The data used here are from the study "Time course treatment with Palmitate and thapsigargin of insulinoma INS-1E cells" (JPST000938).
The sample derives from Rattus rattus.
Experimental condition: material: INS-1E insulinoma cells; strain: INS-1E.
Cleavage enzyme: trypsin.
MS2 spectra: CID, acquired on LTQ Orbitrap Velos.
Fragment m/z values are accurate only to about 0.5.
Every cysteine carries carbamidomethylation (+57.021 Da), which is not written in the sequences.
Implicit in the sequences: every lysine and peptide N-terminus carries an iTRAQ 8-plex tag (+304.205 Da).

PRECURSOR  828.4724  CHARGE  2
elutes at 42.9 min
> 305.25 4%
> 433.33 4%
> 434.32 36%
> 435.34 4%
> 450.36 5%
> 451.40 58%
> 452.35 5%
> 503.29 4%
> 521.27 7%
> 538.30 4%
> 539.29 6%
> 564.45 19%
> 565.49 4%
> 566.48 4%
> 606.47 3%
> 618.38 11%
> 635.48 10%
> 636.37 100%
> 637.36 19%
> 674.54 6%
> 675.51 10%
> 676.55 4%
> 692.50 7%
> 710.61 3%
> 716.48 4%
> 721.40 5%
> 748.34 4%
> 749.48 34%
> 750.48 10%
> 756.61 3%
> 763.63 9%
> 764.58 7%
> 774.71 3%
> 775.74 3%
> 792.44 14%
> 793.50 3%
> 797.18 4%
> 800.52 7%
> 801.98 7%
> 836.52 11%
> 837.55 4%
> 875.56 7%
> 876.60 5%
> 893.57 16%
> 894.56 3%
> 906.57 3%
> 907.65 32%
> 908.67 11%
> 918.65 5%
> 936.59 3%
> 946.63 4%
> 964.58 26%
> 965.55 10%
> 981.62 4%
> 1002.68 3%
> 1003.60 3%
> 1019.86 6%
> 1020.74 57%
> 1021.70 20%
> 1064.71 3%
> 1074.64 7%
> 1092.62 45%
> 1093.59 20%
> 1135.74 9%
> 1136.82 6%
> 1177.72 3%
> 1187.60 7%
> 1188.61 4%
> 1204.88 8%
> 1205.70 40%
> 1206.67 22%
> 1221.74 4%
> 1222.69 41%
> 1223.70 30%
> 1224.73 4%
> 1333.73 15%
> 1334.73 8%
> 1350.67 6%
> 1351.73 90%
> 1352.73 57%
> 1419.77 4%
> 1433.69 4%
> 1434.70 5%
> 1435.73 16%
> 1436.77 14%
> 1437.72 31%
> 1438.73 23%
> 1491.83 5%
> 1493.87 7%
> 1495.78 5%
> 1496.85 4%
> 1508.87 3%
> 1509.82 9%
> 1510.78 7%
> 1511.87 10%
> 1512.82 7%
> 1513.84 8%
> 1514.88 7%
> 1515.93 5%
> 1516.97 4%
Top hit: ESDLSGAQIK
Posterior probability: 99%
PTMs: only the fixed ones | Formula: C57[13C]14H122N18[15N]2O24 | Monoisotopic mass: 1654.9351 Da | Matched intensity: 62% | Cleavages seen: 9 of 9 | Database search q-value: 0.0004 | Precursor neutral mass: 1654.930 Da | Residues whose order the peaks leave open: none
Annotated peaks:
m/z 451.40: y1
m/z 564.45: y2
m/z 692.50: y3
m/z 763.63: y4
m/z 907.65: y6
m/z 1020.74: y7
m/z 1135.74: y8
m/z 1222.69: y9
m/z 434.32: b1
m/z 521.27: b2
m/z 636.37: b3
m/z 749.48: b4
m/z 836.52: b5
m/z 893.57: b6
m/z 964.58: b7
m/z 1092.62: b8
m/z 1205.70: b9
m/z 433.33: y1-H2O
m/z 674.54: y3-H2O
m/z 675.51: y3-NH3
m/z 1002.68: y7-H2O
m/z 1003.60: y7-NH3
m/z 503.29: b2-H2O
m/z 618.38: b3-H2O
m/z 875.56: b6-H2O
m/z 946.63: b7-H2O
m/z 1074.64: b8-H2O
m/z 1187.60: b9-H2O
m/z 721.40: a4
m/z 936.59: a7
m/z 1177.72: a9
m/z 435.34: b1 iso1
m/z 452.35: y1 iso1
m/z 565.49: y2 iso1
m/z 637.36: b3 iso1
m/z 676.55: y3-NH3 iso1
m/z 750.48: b4 iso1
m/z 837.55: b5 iso1
m/z 876.60: b6-H2O iso1
m/z 894.56: b6 iso1
m/z 908.67: y6 iso1
m/z 965.55: b7 iso1
m/z 1021.70: y7 iso1
m/z 1093.59: b8 iso1
m/z 1136.82: y8 iso1
m/z 1206.67: b9 iso1
m/z 1223.70: y9 iso1